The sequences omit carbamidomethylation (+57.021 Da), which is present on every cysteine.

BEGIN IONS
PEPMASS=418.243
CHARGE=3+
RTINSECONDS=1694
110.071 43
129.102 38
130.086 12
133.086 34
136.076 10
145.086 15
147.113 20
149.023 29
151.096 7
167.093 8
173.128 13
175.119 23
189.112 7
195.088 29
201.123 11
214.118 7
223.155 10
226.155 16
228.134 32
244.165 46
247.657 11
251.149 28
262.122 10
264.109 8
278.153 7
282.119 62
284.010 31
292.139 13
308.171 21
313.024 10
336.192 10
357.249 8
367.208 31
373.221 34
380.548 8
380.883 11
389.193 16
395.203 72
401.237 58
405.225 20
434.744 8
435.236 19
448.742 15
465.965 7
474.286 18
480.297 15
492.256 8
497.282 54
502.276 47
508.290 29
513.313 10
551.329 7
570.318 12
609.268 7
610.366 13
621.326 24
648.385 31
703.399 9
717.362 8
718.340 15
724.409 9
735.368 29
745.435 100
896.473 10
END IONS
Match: LSGHIPPGHIPK
Chance of being right: 99%
Modified residues: none; Bond coverage: 10 of 11; Source protein: MARVEL domain-containing protein 2 (MARVELD2, Q8N4S9); Residues: 424-435; Taxon: Homo sapiens; Neutral mass: 1251.707 Da; Residues the ladder does not order: G3-H4
Assignments:
imm(H) 110.071
y1-H2O 129.102
y1-NH3 130.086
y1 147.113
a2 173.128
b2 201.123
y2-H2O 226.155
y2 244.165
y4++ 247.657
internal-SGH-H2O 264.109
internal-SGH 282.119
internal-PGH 292.139
internal-GHI 308.171
y3 357.249
a4 367.208
y7++ 373.221
y11+++ 380.548
y11+++ iso1 380.883
internal-PPGH 389.193
b4 395.203
internal-GHIP 405.225
b9++ 448.742
internal-PPGHI 502.276
b5 508.290
y5 551.329
y11++ 570.318
y6 648.385
y7 745.435
b9 896.473

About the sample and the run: Organism: Homo sapiens. The spectra were recorded with HCD fragmentation.